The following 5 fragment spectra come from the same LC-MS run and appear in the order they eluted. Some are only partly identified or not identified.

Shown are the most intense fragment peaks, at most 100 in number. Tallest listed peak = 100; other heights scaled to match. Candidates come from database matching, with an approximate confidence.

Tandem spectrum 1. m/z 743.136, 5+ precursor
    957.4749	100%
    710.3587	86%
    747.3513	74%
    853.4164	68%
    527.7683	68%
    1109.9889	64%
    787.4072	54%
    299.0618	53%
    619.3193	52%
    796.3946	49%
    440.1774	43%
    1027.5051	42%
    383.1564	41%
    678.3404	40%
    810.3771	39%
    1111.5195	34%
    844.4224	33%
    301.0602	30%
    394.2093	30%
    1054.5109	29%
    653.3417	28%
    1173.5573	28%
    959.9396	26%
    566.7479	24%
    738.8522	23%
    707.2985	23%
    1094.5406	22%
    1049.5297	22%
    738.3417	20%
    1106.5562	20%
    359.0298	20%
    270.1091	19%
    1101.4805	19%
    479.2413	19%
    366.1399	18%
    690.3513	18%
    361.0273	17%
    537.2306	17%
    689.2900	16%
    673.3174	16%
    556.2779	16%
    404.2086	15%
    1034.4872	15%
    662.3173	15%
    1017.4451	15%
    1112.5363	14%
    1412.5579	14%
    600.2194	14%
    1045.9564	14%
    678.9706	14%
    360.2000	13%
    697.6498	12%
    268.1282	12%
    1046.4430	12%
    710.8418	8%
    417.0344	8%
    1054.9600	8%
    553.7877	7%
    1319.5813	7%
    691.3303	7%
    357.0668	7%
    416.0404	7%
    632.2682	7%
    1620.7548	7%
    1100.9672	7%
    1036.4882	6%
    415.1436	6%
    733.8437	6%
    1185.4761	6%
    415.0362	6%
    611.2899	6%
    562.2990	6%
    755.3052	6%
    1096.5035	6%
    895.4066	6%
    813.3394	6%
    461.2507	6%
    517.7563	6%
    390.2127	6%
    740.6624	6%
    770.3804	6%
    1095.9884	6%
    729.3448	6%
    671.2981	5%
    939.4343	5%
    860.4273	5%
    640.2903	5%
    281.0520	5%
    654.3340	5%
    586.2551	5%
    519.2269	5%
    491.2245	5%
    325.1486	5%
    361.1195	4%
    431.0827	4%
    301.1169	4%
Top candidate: VGDRGPAGPP(+15.99)GGP(+15.99)GDKGDP(+15.99)GEDGQP(+15.99)GPDGPP(+15.99)GPAGTTGQR
Confidence: moderate
Precursor neutral mass: 3710.644 Da
Labelled peaks: {"internal GPP(+15.99)": 268.1282, "internal GPD": 270.1091, "internal DGQ": 301.1169, "internal GPP(+15.99)G": 325.1486, "y3": 360.2000, "internal P(+15.99)GPD": 383.1564, "y8(2+)": 394.2093, "b9(2+)": 404.2086, "internal DP(+15.99)GE": 415.1436, "internal P(+15.99)GPDG": 440.1774, "y4": 461.2507, "y10(2+)": 479.2413, "b12(2+)": 517.7563, "y11(2+)": 527.7683, "internal P(+15.99)GPDGP": 537.2306, "y12(2+)": 556.2779, "y5": 562.2990, "y6": 619.3193, "b21(3+)": 640.2903, "b7": 653.3417, "y14(2+)": 662.3173, "y7-NH3": 673.3174, "y7": 690.3513, "b23(3+)": 697.6498, "b8": 710.3587, "y16-H2O(2+)": 738.3417, "y16-NH3(2+)": 738.8522, "y16(2+)": 747.3513, "y8-NH3": 770.3804, "y8": 787.4072, "b18(2+)": 810.3771, "y9": 844.4224, "b20(2+)": 895.4066, "y10": 957.4749, "b21(2+)": 959.9396, "b22(2+)": 1017.4451, "b12": 1034.4872, "b23(2+)": 1045.9564, "y11": 1054.5109, "y12-NH3": 1094.5406, "b24-H2O(2+)": 1100.9672, "b24-NH3(2+)": 1101.4805, "b24(2+)": 1109.9889, "b15": 1319.5813}

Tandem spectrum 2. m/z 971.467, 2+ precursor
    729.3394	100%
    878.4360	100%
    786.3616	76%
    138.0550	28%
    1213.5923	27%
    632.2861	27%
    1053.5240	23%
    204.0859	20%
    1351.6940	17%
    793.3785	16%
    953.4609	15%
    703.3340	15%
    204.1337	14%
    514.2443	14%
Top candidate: GEP(+15.99)GPHGIQGPIGPP(+15.99)GEEGK
Confidence: very low
Precursor neutral mass: 1940.919 Da
Labelled peaks: {"y2": 204.1337, "y6": 632.2861, "y7": 729.3394, "y8": 786.3616, "y18(2+)": 878.4360, "y11": 1053.5240, "b13": 1213.5923, "y14": 1351.6940}

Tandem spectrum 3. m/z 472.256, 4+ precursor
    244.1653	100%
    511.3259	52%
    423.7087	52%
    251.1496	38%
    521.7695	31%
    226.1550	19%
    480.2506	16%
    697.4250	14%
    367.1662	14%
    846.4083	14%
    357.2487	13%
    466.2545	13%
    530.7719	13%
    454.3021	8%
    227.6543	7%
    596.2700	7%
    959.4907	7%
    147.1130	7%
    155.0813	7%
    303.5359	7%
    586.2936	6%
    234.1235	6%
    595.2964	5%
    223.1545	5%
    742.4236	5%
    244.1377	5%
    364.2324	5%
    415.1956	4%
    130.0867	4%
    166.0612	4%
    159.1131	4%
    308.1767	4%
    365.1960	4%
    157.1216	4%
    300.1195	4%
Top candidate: LHINHNN(+0.98)LTESVGPLPK as its M+2 isotope
Confidence: low
Alternative assignments: LHINHN(+0.98)NLTESVGPLPK as its M+2 isotope (very low); LHIN(+0.98)HNNLTESVGPLPK as its M+2 isotope (very low)
Organism: Homo sapiens
Precursor neutral mass: 1884.995 Da (M+2 peak)
Labelled peaks (first sequence): {"y1-NH3": 130.0867, "y1": 147.1130, "internal GP": 155.0813, "a2": 223.1545, "y2-H2O": 226.1550, "y4(2+)": 227.6543, "y2": 244.1653, "b2": 251.1496, "y3": 357.2487, "b3": 364.2324, "b6(2+)": 365.1960, "y4": 454.3021, "y5": 511.3259, "y7": 697.4250}

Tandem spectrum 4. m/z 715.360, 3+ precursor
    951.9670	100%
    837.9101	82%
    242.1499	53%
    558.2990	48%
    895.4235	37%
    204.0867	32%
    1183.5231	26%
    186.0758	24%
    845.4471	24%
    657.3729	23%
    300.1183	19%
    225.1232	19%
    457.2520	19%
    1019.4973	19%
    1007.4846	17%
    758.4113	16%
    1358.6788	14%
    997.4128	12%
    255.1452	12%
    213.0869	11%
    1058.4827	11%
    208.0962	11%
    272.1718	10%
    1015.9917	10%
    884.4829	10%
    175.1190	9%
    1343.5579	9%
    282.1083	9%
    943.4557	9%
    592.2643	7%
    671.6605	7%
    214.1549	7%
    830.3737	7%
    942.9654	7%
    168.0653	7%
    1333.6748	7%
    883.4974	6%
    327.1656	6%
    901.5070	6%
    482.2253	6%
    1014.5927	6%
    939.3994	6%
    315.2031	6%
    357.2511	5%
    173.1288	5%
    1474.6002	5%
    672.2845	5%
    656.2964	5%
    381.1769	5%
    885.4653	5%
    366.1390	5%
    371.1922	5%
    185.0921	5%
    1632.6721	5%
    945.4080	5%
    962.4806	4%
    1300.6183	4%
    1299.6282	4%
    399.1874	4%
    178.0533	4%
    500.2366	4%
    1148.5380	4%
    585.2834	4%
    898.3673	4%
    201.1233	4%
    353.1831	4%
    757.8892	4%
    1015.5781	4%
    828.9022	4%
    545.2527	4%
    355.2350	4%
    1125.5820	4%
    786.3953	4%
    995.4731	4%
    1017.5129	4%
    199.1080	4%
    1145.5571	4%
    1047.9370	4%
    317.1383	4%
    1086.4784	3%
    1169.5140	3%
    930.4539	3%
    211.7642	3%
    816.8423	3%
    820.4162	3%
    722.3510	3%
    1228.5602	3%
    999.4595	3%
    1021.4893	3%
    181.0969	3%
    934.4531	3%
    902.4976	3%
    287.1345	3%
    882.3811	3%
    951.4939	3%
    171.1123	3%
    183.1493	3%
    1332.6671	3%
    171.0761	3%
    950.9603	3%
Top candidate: LQLDC(+57.02)RPLEGN(+0.98)STVTGQPR as its M+2 isotope
Confidence: high
Organism: Homo sapiens
Precursor neutral mass: 2143.058 Da (M+2 peak)
Labelled peaks: {"y1": 175.1190, "a2": 214.1549, "b2-NH3": 225.1232, "b2": 242.1499, "y2-NH3": 255.1452, "y2": 272.1718, "internal TGQ": 287.1345, "b3": 355.2350, "y7-NH3(2+)": 371.1922, "y4": 457.2520, "internal LDC(+57.02)R": 545.2527, "y5": 558.2990, "y6": 657.3729, "y7": 758.4113, "b6": 786.3953, "y8": 845.4471, "y9-NH3": 943.4557, "y17(2+)": 950.9603, "b9": 1125.5820}

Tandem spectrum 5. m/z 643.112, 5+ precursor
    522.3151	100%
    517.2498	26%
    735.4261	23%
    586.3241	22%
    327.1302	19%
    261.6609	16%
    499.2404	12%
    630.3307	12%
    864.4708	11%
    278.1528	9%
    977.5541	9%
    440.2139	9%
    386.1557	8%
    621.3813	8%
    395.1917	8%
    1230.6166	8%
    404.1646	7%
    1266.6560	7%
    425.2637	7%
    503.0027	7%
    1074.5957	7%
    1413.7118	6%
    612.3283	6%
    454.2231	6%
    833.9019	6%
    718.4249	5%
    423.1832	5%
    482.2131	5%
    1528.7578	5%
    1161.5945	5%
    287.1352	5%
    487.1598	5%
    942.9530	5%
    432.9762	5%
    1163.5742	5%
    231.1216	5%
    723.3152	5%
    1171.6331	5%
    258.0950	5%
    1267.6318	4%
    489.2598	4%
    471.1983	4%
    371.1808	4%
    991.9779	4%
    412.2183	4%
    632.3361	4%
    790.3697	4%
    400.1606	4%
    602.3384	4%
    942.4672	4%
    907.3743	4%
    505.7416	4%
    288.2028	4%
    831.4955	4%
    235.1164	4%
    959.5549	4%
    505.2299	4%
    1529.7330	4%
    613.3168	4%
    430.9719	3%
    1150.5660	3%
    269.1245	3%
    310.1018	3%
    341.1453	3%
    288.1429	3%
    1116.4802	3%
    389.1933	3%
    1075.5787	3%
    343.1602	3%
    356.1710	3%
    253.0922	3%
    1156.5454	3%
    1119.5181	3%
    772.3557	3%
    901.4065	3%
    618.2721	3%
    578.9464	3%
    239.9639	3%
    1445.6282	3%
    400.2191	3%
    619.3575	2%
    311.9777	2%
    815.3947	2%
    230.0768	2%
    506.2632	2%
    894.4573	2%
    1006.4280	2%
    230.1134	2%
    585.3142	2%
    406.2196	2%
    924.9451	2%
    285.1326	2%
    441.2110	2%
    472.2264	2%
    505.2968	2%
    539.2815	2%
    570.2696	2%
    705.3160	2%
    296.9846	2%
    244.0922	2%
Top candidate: IN(+0.98)GTQIC(+57.02)PNDLVAFHDFSSDLENVPHLR as its M+2 isotope
Confidence: moderate
Alternative assignments: INGTQIC(+57.02)PN(+0.98)DLVAFHDFSSDLENVPHLR as its M+2 isotope (very low)
Organism: Homo sapiens
Precursor neutral mass: 3210.524 Da (M+2 peak)
Labelled peaks (first sequence): {"y4(2+)": 261.6609, "internal GTQ-H2O": 269.1245, "internal GTQ": 287.1352, "y2": 288.2028, "internal PND": 327.1302, "internal NDL": 343.1602, "internal AFH": 356.1710, "internal FHD": 400.1606, "internal GTQI": 400.2191, "y3": 425.2637, "internal PNDL": 440.2139, "internal AFHD": 471.1983, "internal C(+57.02)PND": 487.1598, "y4": 522.3151, "internal PNDLV": 539.2815, "y5": 621.3813, "y6": 735.4261, "y7": 864.4708, "y16(2+)": 942.4672, "y8": 977.5541, "y17(2+)": 991.9779, "y10-H2O": 1161.5945, "y11": 1266.6560, "y12": 1413.7118, "y13": 1528.7578}

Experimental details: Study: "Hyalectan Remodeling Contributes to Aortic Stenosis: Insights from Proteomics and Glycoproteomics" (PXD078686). The sample analysed here came from Homo sapiens. Conditions of this sample: material: aortic valve leaflet; extract: 4 M guanidine hydrochloride extract (core matrisome), deglycosylated. The peptides result from digestion with trypsin. Recorded with HCD fragmentation (instrument: Q Exactive HF).